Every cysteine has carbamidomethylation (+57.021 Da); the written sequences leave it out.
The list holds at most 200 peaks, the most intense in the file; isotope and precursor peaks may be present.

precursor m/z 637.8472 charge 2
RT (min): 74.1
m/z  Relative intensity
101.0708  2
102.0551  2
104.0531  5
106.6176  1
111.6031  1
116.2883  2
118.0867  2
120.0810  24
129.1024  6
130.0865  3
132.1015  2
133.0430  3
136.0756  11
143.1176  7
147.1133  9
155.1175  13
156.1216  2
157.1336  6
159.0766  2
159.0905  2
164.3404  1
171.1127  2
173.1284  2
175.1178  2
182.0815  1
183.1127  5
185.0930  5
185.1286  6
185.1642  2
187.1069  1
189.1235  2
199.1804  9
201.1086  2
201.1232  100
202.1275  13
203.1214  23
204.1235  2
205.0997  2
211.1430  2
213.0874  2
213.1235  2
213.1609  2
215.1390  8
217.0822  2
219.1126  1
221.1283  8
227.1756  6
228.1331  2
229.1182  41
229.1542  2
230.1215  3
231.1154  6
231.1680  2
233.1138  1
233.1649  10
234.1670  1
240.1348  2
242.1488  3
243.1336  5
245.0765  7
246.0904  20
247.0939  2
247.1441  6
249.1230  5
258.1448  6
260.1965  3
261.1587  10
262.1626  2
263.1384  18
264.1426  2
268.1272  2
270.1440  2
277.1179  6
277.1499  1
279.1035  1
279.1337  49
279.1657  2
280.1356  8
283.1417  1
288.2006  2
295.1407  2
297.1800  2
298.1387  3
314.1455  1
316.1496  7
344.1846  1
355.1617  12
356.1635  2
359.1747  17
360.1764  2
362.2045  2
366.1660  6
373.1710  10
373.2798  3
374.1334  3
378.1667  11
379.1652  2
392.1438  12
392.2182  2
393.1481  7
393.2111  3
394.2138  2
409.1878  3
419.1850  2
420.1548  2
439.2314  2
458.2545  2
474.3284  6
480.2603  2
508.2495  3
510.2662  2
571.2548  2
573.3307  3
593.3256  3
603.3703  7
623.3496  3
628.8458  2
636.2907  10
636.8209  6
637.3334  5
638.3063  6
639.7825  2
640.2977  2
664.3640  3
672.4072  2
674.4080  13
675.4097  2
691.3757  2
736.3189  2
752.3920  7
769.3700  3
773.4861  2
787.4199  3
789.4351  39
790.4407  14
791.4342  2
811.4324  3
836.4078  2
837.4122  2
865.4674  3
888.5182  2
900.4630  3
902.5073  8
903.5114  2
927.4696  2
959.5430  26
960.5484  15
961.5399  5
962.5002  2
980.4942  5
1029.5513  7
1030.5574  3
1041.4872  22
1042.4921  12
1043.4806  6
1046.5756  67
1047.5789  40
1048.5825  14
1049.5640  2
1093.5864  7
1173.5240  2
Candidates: {"DLSGLDAETLLK": "very high"}
Modifications: none | Chemical formula: C55H95N13O21 | Mass error: +2.6 ppm | Cleavages seen: 10 of 11 | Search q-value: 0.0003 | Protein: Tyrosine-protein phosphatase non-receptor type 6 (PTPN6, P29350) | Residues: 8-19 | Measured neutral mass: 1273.680 Da | Order not shown by the fragments: D1-L2
Identified fragments: 147.1133 y(1) | 260.1965 y(2) | 373.2798 y(3) | 474.3284 y(4) | 603.3703 y(5) | 674.4080 y(6) | 789.4351 y(7) | 959.5430 y(9) | 1046.5756 y(10) | 229.1182 b(2) | 316.1496 b(3) | 373.1710 b(4) | 129.1024 y(1)-18 | 130.0865 y(1)-17 | 1029.5513 y(10)-17 | 298.1387 b(3)-18 | 355.1617 b(4)-18 | 201.1232 a(2) | 628.8458 precursor-18^2 | 143.1176 int(GL-28) | 171.1127 int(GL) | 199.1804 int(LL-28) | 215.1390 int(TL) | 227.1756 int(LL) | 240.1348 int(LSG-18) | 258.1448 int(LSG) | 102.0551 imm E | 202.1275 a(2)+i | 230.1215 b(2)+i | 356.1635 b(4)-18+i | 675.4097 y(6)+i | 790.4407 y(7)+i | 960.5484 y(9)+i | 1030.5574 y(10)-17+i | 1047.5789 y(10)+i | 1048.5825 y(10)+2i

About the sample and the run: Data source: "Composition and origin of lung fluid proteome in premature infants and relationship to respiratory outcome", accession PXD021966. This one is from Homo sapiens. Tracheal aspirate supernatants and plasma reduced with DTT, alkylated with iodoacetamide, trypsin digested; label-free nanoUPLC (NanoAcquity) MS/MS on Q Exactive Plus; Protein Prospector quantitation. Sample conditions: material: tracheal aspirate; clinical group: intubated premature infant with lung injury. For digestion, trypsin was used. Frag. method: HCD.